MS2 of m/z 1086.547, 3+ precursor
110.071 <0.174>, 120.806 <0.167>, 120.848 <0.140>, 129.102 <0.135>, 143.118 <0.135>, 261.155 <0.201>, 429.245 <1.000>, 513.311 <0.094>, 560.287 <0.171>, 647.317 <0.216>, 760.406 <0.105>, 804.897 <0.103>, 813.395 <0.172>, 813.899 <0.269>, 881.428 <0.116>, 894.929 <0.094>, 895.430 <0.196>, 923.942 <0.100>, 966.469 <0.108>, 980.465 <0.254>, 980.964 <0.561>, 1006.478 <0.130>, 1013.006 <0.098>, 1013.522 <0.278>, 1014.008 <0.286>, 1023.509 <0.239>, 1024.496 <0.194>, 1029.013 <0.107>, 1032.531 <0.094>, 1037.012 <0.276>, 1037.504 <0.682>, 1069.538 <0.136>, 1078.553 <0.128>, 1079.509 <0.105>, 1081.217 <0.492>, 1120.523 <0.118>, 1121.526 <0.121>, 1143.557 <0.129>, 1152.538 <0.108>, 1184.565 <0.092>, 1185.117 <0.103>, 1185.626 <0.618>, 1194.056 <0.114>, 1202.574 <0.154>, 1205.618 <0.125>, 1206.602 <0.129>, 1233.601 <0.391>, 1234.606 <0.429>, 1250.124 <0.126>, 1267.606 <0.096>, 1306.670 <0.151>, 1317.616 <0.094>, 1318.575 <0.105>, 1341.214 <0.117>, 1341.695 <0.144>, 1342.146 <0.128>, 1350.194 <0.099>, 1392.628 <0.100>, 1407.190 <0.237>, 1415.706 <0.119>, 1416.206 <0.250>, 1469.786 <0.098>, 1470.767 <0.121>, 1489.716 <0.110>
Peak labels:
- y3, 261.16
- y5, 429.25
- y6, 560.29
- y7, 647.32
- y8, 760.41
- y13, 1185.63
- y16, 1469.79
- y21²⁺, 1013.01
- y22²⁺, 1069.54
- b8, 1006.48
- b9, 1120.52
- b10, 1233.60
- b14²⁺, 813.40
- b15²⁺, 894.93
- b17²⁺, 980.47
- b18²⁺, 1037.01
- y1-H2O, 129.10
- b14-NH3²⁺, 804.90
- b22-NH3²⁺, 1184.57
- immonium H, 110.07
- b14²⁺+i, 813.90
- b15²⁺+i, 895.43
- b17²⁺+i, 980.96
- b9+i, 1121.53
- b10+i, 1234.61
Best match: RFMQSVQENLPGTHYGNLPGGTLLSMPAGGK (90%)
PTMs: none; Monoisotopic mass: 3256.6121 Da; Matched intensity: 49%; Neutral mass: 3256.619 Da; Order taken from the database: R1-E8, P11-H14, G16-N17, P19-L23, P27-A28, G29-K31

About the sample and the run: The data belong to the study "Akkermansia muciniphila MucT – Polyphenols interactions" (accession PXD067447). Taxon: Akkermansia muciniphila ATCC BAA-835. Experimental condition: strain: MucT (ATCC BAA-835); material: cells; medium: basal medium; treatment: vehicle control; time: 21 h. Digested with trypsin. Fragmentation by HCD; spectra measured on Orbitrap Exploris 480.